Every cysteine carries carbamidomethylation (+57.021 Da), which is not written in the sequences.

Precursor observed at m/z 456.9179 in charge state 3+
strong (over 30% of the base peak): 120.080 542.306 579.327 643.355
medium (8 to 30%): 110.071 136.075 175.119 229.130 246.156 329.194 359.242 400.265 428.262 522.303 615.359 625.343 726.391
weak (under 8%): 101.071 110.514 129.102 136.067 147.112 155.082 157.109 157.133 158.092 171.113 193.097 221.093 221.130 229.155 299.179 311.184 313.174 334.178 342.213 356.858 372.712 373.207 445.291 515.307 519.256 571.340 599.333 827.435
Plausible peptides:
* RATVNTFGYIAR: 99%
Chemical formula: C61H97N19O17 | Monoisotopic mass: 1367.7310 Da | Error: +0.6 ppm | Matched intensity: 84% | Bonds covered: 9 of 11 | Species: Toxoplasma gondii | Measured neutral mass: 1367.732 Da
Ions assigned: {"120.080": "Imm-F", "136.075": "Imm-Y", "157.109": "y1-H2O", "158.092": "y1-NH3", "175.119": "y1", "193.097": "GY-CO internal", "221.093": "GY internal", "229.130": "y2-NH3", "246.156": "y2", "311.184": "b3-H2O", "313.174": "b6-H2O++", "329.194": "b3", "334.178": "GYI internal", "342.213": "y3-NH3", "359.242": "y3", "400.265": "a4", "428.262": "b4", "522.303": "y4", "542.306": "b5", "579.327": "y5", "615.359": "a6", "625.343": "b6-H2O", "643.355": "b6", "726.391": "y6", "827.435": "y7"}

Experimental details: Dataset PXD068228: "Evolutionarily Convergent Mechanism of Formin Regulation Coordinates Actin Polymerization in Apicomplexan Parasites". The sample under study is from Toxoplasma gondii ME49. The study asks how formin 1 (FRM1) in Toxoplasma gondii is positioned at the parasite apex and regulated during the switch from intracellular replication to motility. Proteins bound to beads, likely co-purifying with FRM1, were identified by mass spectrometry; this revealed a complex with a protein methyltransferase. Experimental condition: strain: ME49; extract: in-gel tryptic digest. Digest: trypsin. Acquisition instrument: Orbitrap Eclipse.